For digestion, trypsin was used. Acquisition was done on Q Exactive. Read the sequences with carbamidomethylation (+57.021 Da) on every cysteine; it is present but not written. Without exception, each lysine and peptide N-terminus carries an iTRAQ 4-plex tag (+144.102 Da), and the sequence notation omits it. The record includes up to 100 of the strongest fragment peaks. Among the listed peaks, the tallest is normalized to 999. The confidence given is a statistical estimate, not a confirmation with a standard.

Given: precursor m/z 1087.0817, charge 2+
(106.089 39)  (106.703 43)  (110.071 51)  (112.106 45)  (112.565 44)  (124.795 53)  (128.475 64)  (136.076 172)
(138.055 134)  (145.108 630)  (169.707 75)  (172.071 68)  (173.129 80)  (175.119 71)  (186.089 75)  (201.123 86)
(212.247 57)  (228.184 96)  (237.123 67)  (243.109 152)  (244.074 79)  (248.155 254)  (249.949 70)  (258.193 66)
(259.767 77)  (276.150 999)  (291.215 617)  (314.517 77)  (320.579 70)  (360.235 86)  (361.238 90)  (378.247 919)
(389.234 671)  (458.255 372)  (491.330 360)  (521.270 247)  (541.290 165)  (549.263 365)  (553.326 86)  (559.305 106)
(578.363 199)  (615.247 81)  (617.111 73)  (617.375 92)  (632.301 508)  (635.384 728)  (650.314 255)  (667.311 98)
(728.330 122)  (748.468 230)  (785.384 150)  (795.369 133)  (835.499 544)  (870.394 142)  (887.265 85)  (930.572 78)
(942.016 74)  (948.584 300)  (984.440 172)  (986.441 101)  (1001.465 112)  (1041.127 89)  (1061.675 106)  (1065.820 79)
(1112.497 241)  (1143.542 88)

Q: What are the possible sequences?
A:
* MICTYGNQILSLGSLSK (secure)

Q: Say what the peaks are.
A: 136.076 Y immonium, 145.108 whole tag, 172.071 GN internal, 173.129 LS-28 internal, 201.123 LS internal, 243.109 NQ internal, 248.155 a(1), 276.150 b(1), 291.215 y(1), 360.235 y(2)-18, 361.238 a(2), 378.247 y(2), 389.234 b(2), 491.330 y(3), 521.270 a(3), 549.263 b(3), 578.363 y(4), 617.375 y(5)-18, 632.301 b(4)-18, 635.384 y(5), 650.314 b(4), 748.468 y(6), 795.369 b(5)-18, 835.499 y(7), 870.394 b(6), 930.572 y(8)-18, 948.584 y(8), 984.440 b(7), 1061.675 y(9), 1112.497 b(8)

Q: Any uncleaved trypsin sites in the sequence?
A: Count: 0.

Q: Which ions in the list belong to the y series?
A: y1, y2, y3, y4, y5, y6, y7, y8 and y9.

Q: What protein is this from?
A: Ran-binding protein 17 (Ranbp17, Q99NF8), residues 803 to 819.

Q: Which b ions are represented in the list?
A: b1, b2, b3, b4, b6, b7 and b8.